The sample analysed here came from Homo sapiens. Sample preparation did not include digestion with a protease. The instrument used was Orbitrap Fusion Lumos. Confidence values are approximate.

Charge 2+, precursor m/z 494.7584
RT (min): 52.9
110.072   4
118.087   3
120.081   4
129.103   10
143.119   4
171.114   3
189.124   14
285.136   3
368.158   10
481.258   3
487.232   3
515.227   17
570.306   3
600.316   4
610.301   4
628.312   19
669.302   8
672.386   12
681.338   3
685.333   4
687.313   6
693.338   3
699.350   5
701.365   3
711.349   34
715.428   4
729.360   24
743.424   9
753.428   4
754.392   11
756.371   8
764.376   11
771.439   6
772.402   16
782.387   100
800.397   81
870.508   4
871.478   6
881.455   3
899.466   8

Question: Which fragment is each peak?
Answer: imm(H) 110.072, imm(F) 120.081, y2-H2O 171.114, y2 189.124, internal-HF 285.136, b3 368.158, a4 487.232, b4 515.227, a5 600.316, b5-H2O 610.301, b5 628.312, a6 701.365, b6-H2O 711.349, b6 729.360, a7 772.402, b7-H2O 782.387, b7 800.397, b8-H2O 881.455, b8 899.466

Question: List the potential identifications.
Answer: TEHFLTAVA (99%)